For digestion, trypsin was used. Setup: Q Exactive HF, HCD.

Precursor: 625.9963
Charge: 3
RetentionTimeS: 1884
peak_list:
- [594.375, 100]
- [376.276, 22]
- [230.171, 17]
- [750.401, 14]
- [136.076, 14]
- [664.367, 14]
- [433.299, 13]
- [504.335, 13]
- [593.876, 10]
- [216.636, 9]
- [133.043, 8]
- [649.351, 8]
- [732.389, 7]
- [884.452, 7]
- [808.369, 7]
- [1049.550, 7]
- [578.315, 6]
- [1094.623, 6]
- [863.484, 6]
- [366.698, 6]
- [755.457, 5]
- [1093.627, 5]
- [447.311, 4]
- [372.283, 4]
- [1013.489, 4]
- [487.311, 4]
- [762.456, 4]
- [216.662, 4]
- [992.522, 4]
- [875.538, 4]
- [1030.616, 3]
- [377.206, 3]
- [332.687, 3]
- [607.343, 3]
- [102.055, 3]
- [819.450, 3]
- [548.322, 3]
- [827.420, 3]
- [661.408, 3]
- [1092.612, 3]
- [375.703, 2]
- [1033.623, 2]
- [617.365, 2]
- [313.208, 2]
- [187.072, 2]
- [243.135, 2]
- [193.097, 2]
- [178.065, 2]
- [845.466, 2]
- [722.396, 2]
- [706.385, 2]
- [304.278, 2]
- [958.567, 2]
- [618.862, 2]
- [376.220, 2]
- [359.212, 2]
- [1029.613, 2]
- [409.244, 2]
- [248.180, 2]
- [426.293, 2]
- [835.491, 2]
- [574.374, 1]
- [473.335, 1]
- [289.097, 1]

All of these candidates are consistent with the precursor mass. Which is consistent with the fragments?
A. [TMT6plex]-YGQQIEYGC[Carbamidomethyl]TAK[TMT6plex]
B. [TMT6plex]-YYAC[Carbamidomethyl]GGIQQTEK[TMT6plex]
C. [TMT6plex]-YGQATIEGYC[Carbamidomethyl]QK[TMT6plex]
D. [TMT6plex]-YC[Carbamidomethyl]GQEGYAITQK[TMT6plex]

(C)
A count of matched b and y ions gives 5 for A, 1 for B, 12 for C and 2 for D.

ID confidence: 0.99
Assigned peaks:
| m/z | ion |
|---|---|
| 376.276 | y1 |
| 230.171 | intact tag |
| 750.401 | b5 |
| 136.076 | imm(Y) |
| 664.367 | y3 |
| 504.335 | y2 |
| 133.043 | imm(C(cam)) |
| 649.351 | b4 |
| 732.389 | b5-H2O |
| 884.452 | y5 |
| 1049.550 | b8 |
| 578.315 | b3 |
| 863.484 | b6 |
| 1013.489 | y6 |
| 487.311 | y2-NH3 |
| 992.522 | b7 |
| 332.687 | y3 2+ |
| 102.055 | imm(E) |
| 845.466 | b6-H2O |
| 835.491 | a6 |
Probable second peptide in the scan: [TMT6plex]-M[Oxidation]ITIDGK[TMT6plex] (2+), giving y2 433.299, y3 548.322, y4 661.408, y5 762.456, b5 819.450, y6 875.538